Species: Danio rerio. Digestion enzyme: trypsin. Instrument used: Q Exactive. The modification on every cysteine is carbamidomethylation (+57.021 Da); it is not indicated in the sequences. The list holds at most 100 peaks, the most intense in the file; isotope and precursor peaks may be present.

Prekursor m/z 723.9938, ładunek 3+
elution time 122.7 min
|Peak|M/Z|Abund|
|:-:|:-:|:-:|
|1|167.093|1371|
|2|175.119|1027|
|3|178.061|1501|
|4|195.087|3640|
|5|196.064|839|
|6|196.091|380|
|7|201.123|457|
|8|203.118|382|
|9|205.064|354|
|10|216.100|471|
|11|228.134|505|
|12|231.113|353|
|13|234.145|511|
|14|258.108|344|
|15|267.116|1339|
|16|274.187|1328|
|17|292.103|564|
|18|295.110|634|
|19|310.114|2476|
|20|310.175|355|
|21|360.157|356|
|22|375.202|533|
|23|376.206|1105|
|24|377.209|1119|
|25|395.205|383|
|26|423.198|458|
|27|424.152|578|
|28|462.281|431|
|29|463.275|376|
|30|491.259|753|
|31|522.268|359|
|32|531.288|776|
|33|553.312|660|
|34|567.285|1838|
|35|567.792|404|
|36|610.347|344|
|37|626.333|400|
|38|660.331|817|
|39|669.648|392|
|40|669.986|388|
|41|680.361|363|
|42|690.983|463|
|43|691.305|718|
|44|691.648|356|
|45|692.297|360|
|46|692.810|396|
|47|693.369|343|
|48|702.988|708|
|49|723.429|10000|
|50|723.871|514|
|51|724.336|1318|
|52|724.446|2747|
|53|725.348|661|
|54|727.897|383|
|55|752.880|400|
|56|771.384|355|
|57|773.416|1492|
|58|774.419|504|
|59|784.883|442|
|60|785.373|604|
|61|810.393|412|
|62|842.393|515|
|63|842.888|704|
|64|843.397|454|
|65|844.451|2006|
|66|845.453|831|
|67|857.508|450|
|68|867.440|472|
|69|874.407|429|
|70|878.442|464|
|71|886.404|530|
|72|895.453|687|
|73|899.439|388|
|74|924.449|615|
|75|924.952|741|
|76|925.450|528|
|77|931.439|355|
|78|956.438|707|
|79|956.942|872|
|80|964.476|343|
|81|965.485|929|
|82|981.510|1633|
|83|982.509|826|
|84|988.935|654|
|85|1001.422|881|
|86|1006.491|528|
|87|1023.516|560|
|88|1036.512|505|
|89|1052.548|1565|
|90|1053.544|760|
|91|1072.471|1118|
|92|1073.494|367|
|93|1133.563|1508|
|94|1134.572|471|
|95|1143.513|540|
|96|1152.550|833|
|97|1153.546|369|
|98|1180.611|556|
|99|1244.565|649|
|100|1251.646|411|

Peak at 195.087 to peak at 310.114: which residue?
The gap equals 115.027 and corresponds to aspartate (D), which has a residue mass of 115.027.

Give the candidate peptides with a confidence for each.
#1 GHDIDSM[Oxidation]M[Oxidation]AQAHALEQEVR (99%)

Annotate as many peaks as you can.
195.087 -> b2; 310.114 -> b3; 844.451 -> y7; 981.510 -> y8; 1052.548 -> y9; 773.416 -> y6; 167.093 -> a2; 274.187 -> y2; 175.119 -> y1; 845.453 -> y7 isotope; 982.509 -> y8 isotope; 660.331 -> y5; 531.288 -> y4; 1053.544 -> y9 isotope; 491.259 -> y8 2+; 292.103 -> b3-H2O; 1180.611 -> y10; 774.419 -> y6 isotope; 423.198 -> b4; 1251.646 -> y11; 395.205 -> a4; 196.091 -> b2 isotope; 964.476 -> y8-NH3
Probably mixed in: WEPASGQVQQYR, 2+, precursor 724.85. Ions: 693.369 -> y5; 878.442 -> y7; 965.485 -> y8; 1036.512 -> y9; 1133.563 -> y10